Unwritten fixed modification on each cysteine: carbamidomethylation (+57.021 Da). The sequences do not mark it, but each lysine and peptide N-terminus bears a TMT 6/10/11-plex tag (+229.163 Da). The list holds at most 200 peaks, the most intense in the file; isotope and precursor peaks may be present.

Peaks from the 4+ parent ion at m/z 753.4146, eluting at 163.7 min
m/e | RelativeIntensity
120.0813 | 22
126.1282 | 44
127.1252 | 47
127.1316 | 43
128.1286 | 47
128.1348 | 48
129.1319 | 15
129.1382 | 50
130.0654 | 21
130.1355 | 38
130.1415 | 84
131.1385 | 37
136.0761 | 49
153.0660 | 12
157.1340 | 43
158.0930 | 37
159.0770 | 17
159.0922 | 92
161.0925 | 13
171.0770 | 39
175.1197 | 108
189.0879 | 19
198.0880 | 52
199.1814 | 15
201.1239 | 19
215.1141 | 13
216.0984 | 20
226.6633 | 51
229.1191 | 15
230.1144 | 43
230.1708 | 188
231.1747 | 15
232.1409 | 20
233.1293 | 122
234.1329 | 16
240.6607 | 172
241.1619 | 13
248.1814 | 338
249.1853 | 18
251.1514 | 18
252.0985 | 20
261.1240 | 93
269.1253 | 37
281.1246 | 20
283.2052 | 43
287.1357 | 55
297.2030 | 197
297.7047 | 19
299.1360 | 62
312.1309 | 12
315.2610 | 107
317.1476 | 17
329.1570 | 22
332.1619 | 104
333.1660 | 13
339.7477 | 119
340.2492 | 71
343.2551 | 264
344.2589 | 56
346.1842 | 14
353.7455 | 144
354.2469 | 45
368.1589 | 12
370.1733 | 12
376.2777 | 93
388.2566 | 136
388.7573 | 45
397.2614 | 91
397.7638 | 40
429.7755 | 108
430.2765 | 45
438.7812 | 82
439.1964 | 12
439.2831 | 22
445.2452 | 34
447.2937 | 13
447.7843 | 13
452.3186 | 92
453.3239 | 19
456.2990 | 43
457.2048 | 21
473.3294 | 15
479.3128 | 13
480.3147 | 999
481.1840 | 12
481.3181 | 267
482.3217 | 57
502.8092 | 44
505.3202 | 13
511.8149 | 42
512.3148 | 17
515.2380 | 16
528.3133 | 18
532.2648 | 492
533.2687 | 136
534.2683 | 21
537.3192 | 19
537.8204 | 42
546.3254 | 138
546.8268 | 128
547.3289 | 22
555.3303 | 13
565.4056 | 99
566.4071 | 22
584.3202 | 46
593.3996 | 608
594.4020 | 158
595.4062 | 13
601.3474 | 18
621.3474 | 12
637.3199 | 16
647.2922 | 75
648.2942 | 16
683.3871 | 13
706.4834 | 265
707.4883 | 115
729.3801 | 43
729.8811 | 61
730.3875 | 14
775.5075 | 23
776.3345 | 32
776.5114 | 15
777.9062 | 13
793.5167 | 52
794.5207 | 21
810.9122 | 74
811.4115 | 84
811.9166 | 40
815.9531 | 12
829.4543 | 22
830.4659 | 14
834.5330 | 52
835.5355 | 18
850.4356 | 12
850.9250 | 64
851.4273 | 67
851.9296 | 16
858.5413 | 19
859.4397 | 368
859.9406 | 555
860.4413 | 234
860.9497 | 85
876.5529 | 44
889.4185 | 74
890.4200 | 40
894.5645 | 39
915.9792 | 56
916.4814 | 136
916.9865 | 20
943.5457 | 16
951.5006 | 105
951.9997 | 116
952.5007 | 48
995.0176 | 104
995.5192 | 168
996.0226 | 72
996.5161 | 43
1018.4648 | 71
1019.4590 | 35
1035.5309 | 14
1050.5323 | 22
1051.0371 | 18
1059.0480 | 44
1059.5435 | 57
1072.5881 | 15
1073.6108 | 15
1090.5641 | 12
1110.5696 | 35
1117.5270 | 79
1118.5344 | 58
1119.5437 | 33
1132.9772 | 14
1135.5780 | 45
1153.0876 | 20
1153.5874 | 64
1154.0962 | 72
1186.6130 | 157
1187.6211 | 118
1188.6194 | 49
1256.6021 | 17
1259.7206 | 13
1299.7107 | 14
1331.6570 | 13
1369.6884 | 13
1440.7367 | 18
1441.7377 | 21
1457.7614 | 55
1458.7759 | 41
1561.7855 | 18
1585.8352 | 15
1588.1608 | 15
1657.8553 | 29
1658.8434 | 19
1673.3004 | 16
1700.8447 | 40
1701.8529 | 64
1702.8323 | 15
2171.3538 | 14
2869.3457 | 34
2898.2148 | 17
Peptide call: IHLISTQSAIPYALRVELEDWNGR
Confidence in the match: very high
Mods: only the fixed ones | Molecular formula: C133[13C]4H217N36[15N]O39 | Precursor error: +1.8 ppm | Bond coverage: 22 of 23 | From protein: Fibrinogen gamma chain (FGG, P02679) | Taxon: Homo sapiens | Order taken from the database: A13-L14
What each peak is: 480.3147 = b(2) | 593.3996 = b(3) | 859.9406 = y(14)++ isotope | 532.2648 = y(4) | 859.4397 = y(14)++ | 481.3181 = b(2) isotope | 706.4834 = b(4) | 343.2551 = b(1) | 860.4413 = y(14)++ 2nd isotope | 297.2030 = b(3)++ | 230.1708 = cleaved tag | 240.6607 = b(2)++ | 995.5192 = y(17)++ isotope | 594.4020 = b(3) isotope | 353.7455 = b(4)++ | 546.3254 = b(8)-H2O++ | 533.2687 = y(4) isotope | 388.2566 = b(5)-H2O++ | 546.8268 = b(8)-H2O++ isotope | 233.1293 = int PY-CO | 951.9997 = y(16)++ isotope | 707.4883 = b(4) isotope | 175.1197 = y(1) | 315.2610 = a(1) | 951.5006 = y(16)++ | 995.0176 = y(17)++ | 332.1619 = int PYA | 565.4056 = a(3) | 261.1240 = int PY | 452.3186 = a(2) | 159.0922 = Imm-W | 397.2614 = b(5)++ | 860.9497 = y(14)++ 3rd isotope | 130.1415 = reporter | 811.4115 = y(13)++ isotope | 438.7812 = b(6)-H2O++ | 1117.5270 = y(9) | 647.2922 = y(5) | 810.9122 = y(13)++ | 889.4185 = y(7) | 996.0226 = y(17)++ 2nd isotope | 1018.4648 = y(8) | 851.4273 = y(14)-NH3++ isotope | 1701.8529 = y(14)-NH3 isotope | 850.9250 = y(14)-NH3++ | 299.1360 = int STQ-H2O | 729.8811 = y(12)++ isotope | 1118.5344 = y(9) isotope | 1059.5435 = y(18)++ isotope | 482.3217 = b(2) 2nd isotope | 344.2589 = b(1) isotope | 915.9792 = y(15)++ | 287.1357 = int QSA | 1457.7614 = y(12) | 198.0880 = int QS-H2O | 793.5167 = b(5) | 129.1382 = reporter | 136.0761 = Imm-Y | 952.5007 = y(16)++ 2nd isotope | 128.1348 = reporter | 127.1252 = reporter | 128.1286 = reporter | 354.2469 = b(4)++ isotope | 388.7573 = b(5)-H2O++ isotope | 502.8092 = b(7)-H2O++ | 876.5529 = b(6)-H2O | 1059.0480 = y(18)++ | 126.1282 = reporter | 127.1316 = reporter | 729.3801 = y(12)++ | 996.5161 = y(17)++ 3rd isotope | 230.1144 = int TQ | 511.8149 = b(7)++ | 1458.7759 = y(12) isotope | 890.4200 = y(7) isotope | 397.7638 = b(5)++ isotope | 1700.8447 = y(14)-NH3 | 811.9166 = y(13)++ 2nd isotope | 894.5645 = b(6) | 171.0770 = int ST-H2O | 130.1355 = reporter | 131.1385 = reporter | 269.1253 = int QSA-H2O | 158.0930 = y(1)-NH3 | 1019.4590 = y(8) isotope | 445.2452 = int AIPY | 1119.5437 = y(9) 2nd isotope | 776.3345 = y(6) | 775.5075 = b(5)-H2O | 566.4071 = a(3) isotope | 547.3289 = b(8)-H2O++ 2nd isotope | 439.2831 = b(6)-H2O++ isotope | 1050.5323 = y(18)-NH3++ | 329.1570 = y(3)-NH3 | 534.2683 = y(4) 2nd isotope | 1441.7377 = y(12)-NH3 isotope | 794.5207 = b(5) isotope | 216.0984 = int QS | 232.1409 = y(2) | 1153.0876 = y(20)++ | 453.3239 = a(2) isotope | 297.7047 = b(3)++ isotope | 201.1239 = int IS | 189.0879 = int ST | 601.3474 = int PYALR | 1440.7367 = y(12)-NH3 | 251.1514 = int HL | 1051.0371 = y(18)-NH3++ isotope | 317.1476 = int STQ | 159.0770 = int SA | 512.3148 = b(7)++ isotope | 1256.6021 = y(10)-NH3 | 234.1329 = int PY-CO isotope | 851.9296 = y(14)-NH3++ 2nd isotope | 637.3199 = y(10)++ | 515.2380 = y(4)-NH3 | 648.2942 = y(5) isotope | 129.1319 = reporter | 776.5114 = b(5)-H2O isotope | 231.1747 = cleaved tag isotope | 229.1191 = int VE | 730.3875 = y(12)++ 2nd isotope | 346.1842 = y(3) | 161.0925 = int ST-CO | 555.3303 = b(8)++ | 333.1660 = int PYA isotope | 447.7843 = b(6)++ | 595.4062 = b(3) 2nd isotope | 215.1141 = y(2)-NH3 | 1369.6884 = y(11)-NH3 | 241.1619 = b(2)++ isotope | 850.4356 = y(14)-H2O++

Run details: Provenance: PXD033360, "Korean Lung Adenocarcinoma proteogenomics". Sampled organism(s): Homo sapiens. The sample: material: lung tissue; clinical group: never-smoker lung adenocarcinoma without EGFR or ALK alteration; extract: tryptic peptides, high-pH reversed-phase fraction, global proteome; fraction: 3. Digestion enzyme: trypsin. Acquisition details: instrument Q Exactive, fragmentation HCD.